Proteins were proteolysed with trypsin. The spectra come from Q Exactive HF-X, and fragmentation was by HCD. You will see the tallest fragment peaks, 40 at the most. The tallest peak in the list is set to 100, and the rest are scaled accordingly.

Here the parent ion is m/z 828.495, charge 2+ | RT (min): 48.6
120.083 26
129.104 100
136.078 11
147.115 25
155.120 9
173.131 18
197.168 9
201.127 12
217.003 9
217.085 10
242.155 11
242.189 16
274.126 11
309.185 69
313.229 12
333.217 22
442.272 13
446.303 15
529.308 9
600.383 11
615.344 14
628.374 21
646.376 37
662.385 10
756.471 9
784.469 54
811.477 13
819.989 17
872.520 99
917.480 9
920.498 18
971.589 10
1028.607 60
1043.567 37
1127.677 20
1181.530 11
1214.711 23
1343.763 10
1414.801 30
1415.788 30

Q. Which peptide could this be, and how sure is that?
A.
1. KIAESVGVPLSEISVK [99%]

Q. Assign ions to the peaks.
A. 147.115 y(1), 333.217 y(3), 446.303 y(4), 872.520 y(8), 971.589 y(9), 1028.607 y(10), 1127.677 y(11), 1214.711 y(12), 1343.763 y(13), 1414.801 y(14), 242.189 b(2), 313.229 b(3), 442.272 b(4), 529.308 b(5), 628.374 b(6), 784.469 b(8), 662.385 b(13)++, 129.104 y(1)-H2O, 600.383 a(6), 756.471 a(8), 819.989 parent-NH3++, 173.131 int. LS-CO, 201.127 int. LS, 217.085 int. ES

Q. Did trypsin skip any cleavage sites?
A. It contains 1, located after K1.

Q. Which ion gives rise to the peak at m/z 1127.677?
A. mz=1127.677; ion=y(11); description=the last 11 residues (VGVPLSEISVK), charge 1+

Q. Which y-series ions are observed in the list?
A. y1, y3, y4, y8, y9, y10, y11, y12, y13 and y14.

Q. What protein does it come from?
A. Ribose-phosphate pyrophosphokinase (prs, A0AB35G0R1, Leuconostoc gelidum), residues 20 to 35; number of other genes with the same peptide: 1.